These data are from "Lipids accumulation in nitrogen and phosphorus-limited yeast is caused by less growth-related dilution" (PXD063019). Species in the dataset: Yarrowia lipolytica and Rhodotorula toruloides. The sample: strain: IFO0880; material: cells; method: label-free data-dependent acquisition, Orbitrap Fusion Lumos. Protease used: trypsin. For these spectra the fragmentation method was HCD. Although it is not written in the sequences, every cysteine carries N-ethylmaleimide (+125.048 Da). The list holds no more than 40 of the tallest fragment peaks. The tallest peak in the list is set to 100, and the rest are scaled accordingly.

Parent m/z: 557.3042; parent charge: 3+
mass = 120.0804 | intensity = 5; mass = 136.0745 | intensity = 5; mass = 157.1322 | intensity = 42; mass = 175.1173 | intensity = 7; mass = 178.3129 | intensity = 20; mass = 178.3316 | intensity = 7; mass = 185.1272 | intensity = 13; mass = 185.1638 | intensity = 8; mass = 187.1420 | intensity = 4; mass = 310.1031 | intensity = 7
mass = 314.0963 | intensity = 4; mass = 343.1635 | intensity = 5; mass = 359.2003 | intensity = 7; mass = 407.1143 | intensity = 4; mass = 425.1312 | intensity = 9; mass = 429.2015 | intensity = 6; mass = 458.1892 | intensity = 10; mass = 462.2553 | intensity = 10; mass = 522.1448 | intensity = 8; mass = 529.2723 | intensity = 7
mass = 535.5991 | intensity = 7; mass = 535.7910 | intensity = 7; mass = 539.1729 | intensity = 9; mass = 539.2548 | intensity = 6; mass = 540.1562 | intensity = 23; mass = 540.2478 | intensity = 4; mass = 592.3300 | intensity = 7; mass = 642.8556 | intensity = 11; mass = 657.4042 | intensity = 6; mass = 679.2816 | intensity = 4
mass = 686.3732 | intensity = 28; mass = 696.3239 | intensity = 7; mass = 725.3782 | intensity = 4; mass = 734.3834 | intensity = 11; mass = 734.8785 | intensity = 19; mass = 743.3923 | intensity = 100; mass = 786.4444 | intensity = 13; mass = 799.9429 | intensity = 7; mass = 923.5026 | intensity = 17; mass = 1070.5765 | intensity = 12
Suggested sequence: ALNSTLFHELNAALR (confidence 99%)
Chemical formula: C74H120N22O22 | Theoretical neutral mass: 1668.8948 Da | Error: -2.4 ppm | Bonds covered: 10 of 14 | Neutral mass: 1668.891 Da | Specificity: one end was not made by the enzyme | Order not fixed by the main ion series: L10-L14
Fragment matches:
120.08  immonium F
157.13  a2
175.12  y1
185.13  b2
462.26  y8++
535.79  y9++
592.33  y10++
642.86  y11++
657.40  y6
686.37  y12++
734.38  y13-H2O++
734.88  y13-NH3++
743.39  y13++
786.44  y7
799.94  y14++
923.50  y8
1070.58  y9